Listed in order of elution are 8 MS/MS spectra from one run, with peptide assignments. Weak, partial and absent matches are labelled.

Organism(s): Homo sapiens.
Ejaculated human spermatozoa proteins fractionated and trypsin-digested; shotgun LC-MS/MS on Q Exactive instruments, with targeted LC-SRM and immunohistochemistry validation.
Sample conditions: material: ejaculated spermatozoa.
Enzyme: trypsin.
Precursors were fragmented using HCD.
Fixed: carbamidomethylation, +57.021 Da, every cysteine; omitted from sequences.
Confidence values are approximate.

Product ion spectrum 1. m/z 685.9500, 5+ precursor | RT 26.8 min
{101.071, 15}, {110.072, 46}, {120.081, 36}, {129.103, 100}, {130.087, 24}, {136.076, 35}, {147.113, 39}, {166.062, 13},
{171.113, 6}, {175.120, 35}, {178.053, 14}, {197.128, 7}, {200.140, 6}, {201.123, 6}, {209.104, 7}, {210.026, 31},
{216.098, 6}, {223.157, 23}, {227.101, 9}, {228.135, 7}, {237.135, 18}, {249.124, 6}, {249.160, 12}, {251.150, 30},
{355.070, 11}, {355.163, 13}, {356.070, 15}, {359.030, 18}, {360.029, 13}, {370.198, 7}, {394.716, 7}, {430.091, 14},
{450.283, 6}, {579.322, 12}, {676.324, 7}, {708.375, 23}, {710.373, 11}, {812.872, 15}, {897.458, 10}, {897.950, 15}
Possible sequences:
* HLHAFANSLKPEQASPSAHSHATSPLEEFKR at M+1 (60%)
* other (40%)
Assigned peaks:
| m/z | ion |
|---|---|
| 110.072 | H immonium |
| 120.081 | F immonium |
| 175.120 | y1 |
| 251.150 | b2 |
| 223.157 | a2 |
| 708.375 | y5 |
| 101.071 | Q immonium |
| 355.163 | int PEQ |
| 579.322 | y4 |
| 897.458 | y16(2+) |
| 370.198 | b3-H2O |
| 450.283 | y3 |

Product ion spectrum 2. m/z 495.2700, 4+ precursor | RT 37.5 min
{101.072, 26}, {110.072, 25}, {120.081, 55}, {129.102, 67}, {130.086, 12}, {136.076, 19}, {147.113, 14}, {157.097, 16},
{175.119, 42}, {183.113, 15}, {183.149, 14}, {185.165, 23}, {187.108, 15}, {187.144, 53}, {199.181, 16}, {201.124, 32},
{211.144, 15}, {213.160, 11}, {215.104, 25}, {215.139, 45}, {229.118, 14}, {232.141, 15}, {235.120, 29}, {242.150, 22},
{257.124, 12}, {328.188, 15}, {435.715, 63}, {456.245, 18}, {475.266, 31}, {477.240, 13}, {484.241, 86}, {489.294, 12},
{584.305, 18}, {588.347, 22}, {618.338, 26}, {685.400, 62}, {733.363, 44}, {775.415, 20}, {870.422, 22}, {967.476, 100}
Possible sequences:
* VDLQQVTIIPHDEWKR at M+1 (90%)
Explained intensity: 67%
Protein match: Cilia- and flagella- associated protein 210 (CFAP210, Q0VFZ6)
Taxon: Homo sapiens
Assigned peaks:
| m/z | ion |
|---|---|
| 967.476 | y7 |
| 484.241 | y7(2+) |
| 435.715 | y6(2+) |
| 187.144 | int TI-CO |
| 215.139 | int TI |
| 733.363 | y5 |
| 175.119 | y1 |
| 201.124 | int VT |
| 235.120 | int PH |
| 101.072 | Q immonium |
| 618.338 | y4 |
| 215.104 | b2 |
| 110.072 | H immonium |
| 870.422 | y6 |
| 242.150 | int LQ |
| 584.305 | b5 |
| 456.245 | b4 |
| 328.188 | b3 |
| 187.108 | a2 |
| 211.144 | int IP |
| 183.113 | int VT-H2O |
| 183.149 | int IP-CO |
| 229.118 | int DL |
| 257.124 | int QQ |
| 489.294 | y3 |

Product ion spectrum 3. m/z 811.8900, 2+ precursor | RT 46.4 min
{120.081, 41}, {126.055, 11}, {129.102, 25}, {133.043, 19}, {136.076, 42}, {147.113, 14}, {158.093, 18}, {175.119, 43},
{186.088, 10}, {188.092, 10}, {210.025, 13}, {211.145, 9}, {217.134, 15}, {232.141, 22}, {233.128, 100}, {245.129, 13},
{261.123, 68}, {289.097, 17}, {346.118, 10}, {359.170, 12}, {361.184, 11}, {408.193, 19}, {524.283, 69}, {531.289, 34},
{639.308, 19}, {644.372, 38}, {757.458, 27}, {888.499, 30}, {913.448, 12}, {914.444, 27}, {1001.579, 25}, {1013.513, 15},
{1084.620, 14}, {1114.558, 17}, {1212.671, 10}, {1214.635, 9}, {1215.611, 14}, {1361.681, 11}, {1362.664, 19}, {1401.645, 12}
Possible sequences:
* PYFTTVFQN(deam)SVYR (90%)
Explained intensity: 54%
Protein match: Probable C-mannosyltransferase DPY19L2 (DPY19L2, Q6NUT2)
Taxon: Homo sapiens
Assigned peaks:
| m/z | ion |
|---|---|
| 233.128 | a2 |
| 524.283 | y4 |
| 261.123 | b2 |
| 175.119 | y1 |
| 136.076 | Y immonium |
| 120.081 | F immonium |
| 914.444 | y7 |
| 1362.664 | y11 |
| 639.308 | y5 |
| 408.193 | b3 |
| 158.093 | y1-NH3 |
| 1114.558 | y9 |
| 1013.513 | y8 |
| 1215.611 | y10 |

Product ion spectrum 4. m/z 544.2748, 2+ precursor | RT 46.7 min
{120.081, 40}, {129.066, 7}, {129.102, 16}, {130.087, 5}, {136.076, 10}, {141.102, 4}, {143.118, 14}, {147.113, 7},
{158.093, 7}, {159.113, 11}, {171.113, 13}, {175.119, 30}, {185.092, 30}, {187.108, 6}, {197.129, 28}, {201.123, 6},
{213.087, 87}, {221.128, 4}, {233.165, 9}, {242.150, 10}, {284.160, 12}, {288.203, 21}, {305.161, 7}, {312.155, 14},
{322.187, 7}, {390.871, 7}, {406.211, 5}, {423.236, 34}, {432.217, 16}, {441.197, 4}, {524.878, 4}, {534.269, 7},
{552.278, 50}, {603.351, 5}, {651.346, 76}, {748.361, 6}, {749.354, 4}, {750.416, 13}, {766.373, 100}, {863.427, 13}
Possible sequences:
* (pyro)-QIPDVETFR (99%)
Explained intensity: 61%
Protein match: Serine/threonine kinase-like domain-containing protein STKLD1 (STKLD1, Q8NE28)
Taxon: Homo sapiens
Assigned peaks:
| m/z | ion |
|---|---|
| 213.087 | int PD |
| 651.346 | y5 |
| 552.278 | y4 |
| 120.081 | F immonium |
| 423.236 | y3 |
| 175.119 | y1 |
| 185.092 | int PD-CO |
| 197.129 | a2 |
| 432.217 | y7(2+) |
| 312.155 | int PDV |
| 863.427 | y7 |
| 305.161 | y2-NH3 |
| 322.187 | y2 |
| 534.269 | y4-H2O |
| 158.093 | y1-NH3 |
| 406.211 | y3-NH3 |
| 749.354 | y6-NH3 |
| 441.197 | int PDVE |

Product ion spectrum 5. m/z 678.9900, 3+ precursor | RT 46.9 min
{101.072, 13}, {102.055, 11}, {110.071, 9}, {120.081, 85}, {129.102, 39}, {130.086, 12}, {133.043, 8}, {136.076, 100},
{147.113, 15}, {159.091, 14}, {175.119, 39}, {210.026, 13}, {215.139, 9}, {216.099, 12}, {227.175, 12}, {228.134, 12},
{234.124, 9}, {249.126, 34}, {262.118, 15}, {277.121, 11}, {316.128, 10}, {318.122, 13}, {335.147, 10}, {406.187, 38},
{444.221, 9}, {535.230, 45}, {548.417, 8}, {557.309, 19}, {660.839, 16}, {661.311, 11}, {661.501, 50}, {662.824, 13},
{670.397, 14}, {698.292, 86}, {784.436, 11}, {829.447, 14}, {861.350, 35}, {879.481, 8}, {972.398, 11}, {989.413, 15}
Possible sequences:
* KWEILNFNQYYEACR at M+1 (90%)
Explained intensity: 70%
Protein match: Long-chain-fatty-acid--CoA ligase ACSBG2 (ACSBG2, Q5FVE4)
Taxon: Homo sapiens
Assigned peaks:
| m/z | ion |
|---|---|
| 136.076 | Y immonium |
| 698.292 | y5 |
| 120.081 | F immonium |
| 535.230 | y4 |
| 175.119 | y1 |
| 406.187 | y3 |
| 861.350 | y6 |
| 557.309 | b4 |
| 262.118 | int NF |
| 989.413 | y7 |
| 670.397 | b5 |
| 159.091 | W immonium |
| 101.072 | Q immonium |
| 318.122 | y2-NH3 |
| 228.134 | int LN |
| 227.175 | int IL |
| 784.436 | b6 |
| 102.055 | E immonium |
| 972.398 | y7-NH3 |
| 335.147 | y2 |
| 316.128 | int WE |
| 234.124 | int NF-CO |
| 444.221 | b3 |
| 133.043 | C(cam) immonium |

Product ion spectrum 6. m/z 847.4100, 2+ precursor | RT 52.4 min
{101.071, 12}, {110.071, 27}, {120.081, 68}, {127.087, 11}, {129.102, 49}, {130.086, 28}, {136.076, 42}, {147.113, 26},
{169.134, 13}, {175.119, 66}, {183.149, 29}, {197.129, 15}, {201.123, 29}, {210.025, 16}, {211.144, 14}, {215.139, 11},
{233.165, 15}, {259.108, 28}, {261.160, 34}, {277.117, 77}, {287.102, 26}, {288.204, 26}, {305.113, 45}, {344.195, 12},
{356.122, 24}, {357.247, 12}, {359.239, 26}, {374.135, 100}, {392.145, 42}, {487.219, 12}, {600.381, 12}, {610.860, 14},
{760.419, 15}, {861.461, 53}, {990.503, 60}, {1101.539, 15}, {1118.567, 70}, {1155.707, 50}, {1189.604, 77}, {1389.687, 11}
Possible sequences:
* (ac)-DFSLAQETCQLAIR (90%)
Explained intensity: 63%
Protein match: Outer dynein arm-docking complex subunit 2 (ODAD2, Q5T2S8)
Taxon: Homo sapiens
Assigned peaks:
| m/z | ion |
|---|---|
| 374.135 | b3-H2O |
| 277.117 | a2 |
| 1189.604 | y10 |
| 1118.567 | y9 |
| 120.081 | F immonium |
| 175.119 | y1 |
| 990.503 | y8 |
| 861.461 | y7 |
| 305.113 | b2 |
| 392.145 | b3 |
| 201.123 | int SL |
| 288.204 | y2 |
| 359.239 | y3 |
| 287.102 | b2-H2O |
| 760.419 | y6 |
| 1101.539 | y9-NH3 |
| 101.071 | Q immonium |
| 487.219 | b4-H2O |
| 600.381 | y5 |

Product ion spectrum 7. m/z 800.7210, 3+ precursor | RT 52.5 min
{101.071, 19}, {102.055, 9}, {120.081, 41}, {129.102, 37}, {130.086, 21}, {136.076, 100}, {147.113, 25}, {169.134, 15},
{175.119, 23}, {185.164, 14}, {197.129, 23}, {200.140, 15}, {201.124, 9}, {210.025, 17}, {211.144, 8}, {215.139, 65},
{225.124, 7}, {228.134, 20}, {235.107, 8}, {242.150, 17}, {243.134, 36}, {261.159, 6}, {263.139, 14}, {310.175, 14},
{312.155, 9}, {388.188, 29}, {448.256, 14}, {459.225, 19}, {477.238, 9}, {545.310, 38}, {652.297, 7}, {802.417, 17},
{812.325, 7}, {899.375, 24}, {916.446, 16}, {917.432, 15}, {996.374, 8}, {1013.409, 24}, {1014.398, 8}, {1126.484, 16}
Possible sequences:
* EIYALENTLQVLNSCNNNYK (90%)
Explained intensity: 69%
Protein match: Coiled-coil domain-containing protein 39 (CCDC39, Q9UFE4)
Taxon: Homo sapiens
Assigned peaks:
| m/z | ion |
|---|---|
| 136.076 | Y immonium |
| 215.139 | a2 |
| 129.102 | y1-H2O |
| 243.134 | b2 |
| 388.188 | b3-H2O |
| 147.113 | y1 |
| 1013.409 | y8 |
| 899.375 | y7 |
| 130.086 | y1-NH3 |
| 228.134 | int QV |
| 101.071 | Q immonium |
| 459.225 | b4-H2O |
| 242.150 | int LQ |
| 916.446 | b8-H2O |
| 1126.484 | y9 |
| 917.432 | b8-NH3 |
| 200.140 | int QV-CO |
| 310.175 | y2 |
| 102.055 | a1 |
| 477.238 | b4 |
| 235.107 | int YA |
| 996.374 | y8-NH3 |
| 812.325 | y6 |
| 652.297 | y5 |
| 225.124 | b2-H2O |

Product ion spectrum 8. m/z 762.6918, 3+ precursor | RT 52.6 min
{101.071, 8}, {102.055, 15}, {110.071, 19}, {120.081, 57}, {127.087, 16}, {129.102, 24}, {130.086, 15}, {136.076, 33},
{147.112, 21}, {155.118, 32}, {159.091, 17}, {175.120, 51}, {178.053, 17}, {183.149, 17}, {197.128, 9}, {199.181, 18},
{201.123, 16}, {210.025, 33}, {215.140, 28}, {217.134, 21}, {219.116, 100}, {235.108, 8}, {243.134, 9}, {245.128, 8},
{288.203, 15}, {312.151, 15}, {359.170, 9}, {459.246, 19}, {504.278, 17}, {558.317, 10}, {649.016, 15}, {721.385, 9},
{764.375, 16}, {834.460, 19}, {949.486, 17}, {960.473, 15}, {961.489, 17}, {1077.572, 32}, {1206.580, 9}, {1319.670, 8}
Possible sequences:
* M(ox)VPFNTCTLEQDLYVFHR (90%)
Explained intensity: 55%
Protein match: Cilia- and flagella-associated protein 61 (CFAP61, Q8NHU2)
Taxon: Homo sapiens
Assigned peaks:
| m/z | ion |
|---|---|
| 219.116 | a2 |
| 120.081 | F immonium |
| 175.120 | y1 |
| 136.076 | Y immonium |
| 215.140 | int TL |
| 217.134 | int PF-CO |
| 459.246 | y3 |
| 834.460 | y6 |
| 110.071 | H immonium |
| 949.486 | y7 |
| 102.055 | E immonium |
| 558.317 | y4 |
| 1206.580 | y9 |
| 359.170 | int PFN |
| 721.385 | y5 |
| 197.128 | int VP |
| 243.134 | int LE |
| 245.128 | int PF |
| 101.071 | Q immonium |
| 1319.670 | y10 |